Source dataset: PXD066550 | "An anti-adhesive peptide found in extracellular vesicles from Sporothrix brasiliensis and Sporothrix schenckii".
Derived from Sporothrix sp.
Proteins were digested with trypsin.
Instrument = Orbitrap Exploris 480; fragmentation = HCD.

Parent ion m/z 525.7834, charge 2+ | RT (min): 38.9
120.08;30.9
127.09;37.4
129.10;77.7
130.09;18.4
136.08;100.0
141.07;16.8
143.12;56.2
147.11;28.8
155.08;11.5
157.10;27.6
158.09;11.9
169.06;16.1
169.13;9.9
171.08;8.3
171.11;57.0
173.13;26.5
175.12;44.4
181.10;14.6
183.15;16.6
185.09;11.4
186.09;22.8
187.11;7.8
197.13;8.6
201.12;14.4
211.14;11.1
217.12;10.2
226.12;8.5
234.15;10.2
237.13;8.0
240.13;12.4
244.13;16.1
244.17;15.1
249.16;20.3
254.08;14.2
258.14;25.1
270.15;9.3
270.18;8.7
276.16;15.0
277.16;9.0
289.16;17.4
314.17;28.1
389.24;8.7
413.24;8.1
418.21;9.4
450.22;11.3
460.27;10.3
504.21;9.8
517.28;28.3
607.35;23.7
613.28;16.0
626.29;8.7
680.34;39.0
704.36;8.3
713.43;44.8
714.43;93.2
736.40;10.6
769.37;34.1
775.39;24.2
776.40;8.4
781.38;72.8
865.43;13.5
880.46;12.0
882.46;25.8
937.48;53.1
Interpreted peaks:
136.08  immonium Y
143.12  a(2)
158.09  y(1)-17
171.11  b(2)
175.12  y(1)
240.13  GVT-18 internal
258.14  GVT internal
270.18  b(3)
289.16  y(2)
418.21  y(3)
517.28  y(4)
680.34  y(5)
781.38  y(6)
880.46  y(7)
937.48  y(8)
Call: IGVTYVENR
Confidence: 99%
Alternatives: -
Calculated monoisotopic mass: 1049.5506 Da
Precursor neutral mass: 1049.552 Da
Order not fixed by the main ion series: none